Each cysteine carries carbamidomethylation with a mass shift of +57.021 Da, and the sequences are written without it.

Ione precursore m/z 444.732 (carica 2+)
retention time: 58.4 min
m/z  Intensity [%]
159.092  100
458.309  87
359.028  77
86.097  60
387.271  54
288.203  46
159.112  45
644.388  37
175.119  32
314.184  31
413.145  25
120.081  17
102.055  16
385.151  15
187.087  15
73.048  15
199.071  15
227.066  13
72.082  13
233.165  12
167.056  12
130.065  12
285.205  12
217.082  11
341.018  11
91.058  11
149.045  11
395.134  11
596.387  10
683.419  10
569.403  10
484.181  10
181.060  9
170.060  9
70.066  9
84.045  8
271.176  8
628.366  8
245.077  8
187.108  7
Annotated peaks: 175.119 y_1, 288.203 y_2, 387.271 y_3, 458.309 y_4, 644.388 y_5, 245.077 b_2, 271.176 y_2-NH3, 314.184 y_5-NH3 2+, 227.066 b_2-H2O, 413.145 b_3-H2O, 484.181 b_4-H2O, 102.055 a_1, 217.082 a_2, 72.082 Imm-V, 84.045 Imm-E-H2O, 86.097 Imm-L/I, 159.092 Imm-W
Putative IDs:
* EDWAVLR - 99%
Modifications: none; Share of listed intensity explained: 61%; Cleavages seen: 5 of 6; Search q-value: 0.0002; Measured neutral mass: 887.449 Da

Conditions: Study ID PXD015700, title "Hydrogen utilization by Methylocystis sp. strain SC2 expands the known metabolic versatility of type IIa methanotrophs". Sample from Methylocystis hydrogenophila. The study tests whether the type IIa methanotroph Methylocystis sp. strain SC2 can use hydrogen together with methane to raise biomass and protein yield. Cultures were grown at different CH4/O2 ratios with or without added H2, and their proteomes were compared by label-free proteomics. Conditions of this sample: strain: SC2; material: cells. The proteins had been digested by trypsin. MS instrument: Q Exactive.